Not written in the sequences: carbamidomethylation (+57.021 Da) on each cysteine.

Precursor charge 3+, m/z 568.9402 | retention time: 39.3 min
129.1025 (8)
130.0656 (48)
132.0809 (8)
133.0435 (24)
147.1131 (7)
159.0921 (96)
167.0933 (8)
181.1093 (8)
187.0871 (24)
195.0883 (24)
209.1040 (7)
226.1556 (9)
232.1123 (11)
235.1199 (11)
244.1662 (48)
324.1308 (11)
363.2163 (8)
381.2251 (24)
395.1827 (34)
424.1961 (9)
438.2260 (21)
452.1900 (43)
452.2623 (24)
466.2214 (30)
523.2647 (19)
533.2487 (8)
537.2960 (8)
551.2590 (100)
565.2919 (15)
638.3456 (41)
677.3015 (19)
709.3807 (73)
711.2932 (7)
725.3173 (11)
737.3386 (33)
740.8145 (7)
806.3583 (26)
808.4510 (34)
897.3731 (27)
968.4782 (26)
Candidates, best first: {"GHEGAVWCVAWAHPK": 0.99}
Modified residues: only the fixed ones
Theoretical neutral mass: 1703.7991 Da
Error: -0.2 ppm
Backbone bonds with an ion: 12 of 14
Source protein: Protein transport protein SEC13 (FUG_LOCUS306136, A0A4E9E917)
Order taken from the database: G1-H2, G4-A5
Peaks accounted for: 147.1131 y1, 244.1662 y2, 381.2251 y3, 452.2623 y4, 638.3456 y5, 709.3807 y6, 808.4510 y7, 968.4782 y8, 195.0883 b2, 324.1308 b3, 452.1900 b5, 551.2590 b6, 737.3386 b7, 897.3731 b8, 129.1025 y1-H2O, 226.1556 y2-H2O, 363.2163 y3-H2O, 533.2487 b6-H2O, 167.0933 a2, 424.1961 a5, 523.2647 a6, 181.1093 int(AH-CO), 209.1040 int(AH), 235.1199 int(HP), 395.1827 int(WAH), 466.2214 int(AWAH), 133.0435 imm(C(cam)), 159.0921 imm(W)

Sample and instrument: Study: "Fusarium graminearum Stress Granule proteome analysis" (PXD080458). Sample organism: Fusarium graminearum. Experimental condition: extract: stress granule-enriched fraction. Digested with trypsin. MS/MS acquired on Q Exactive.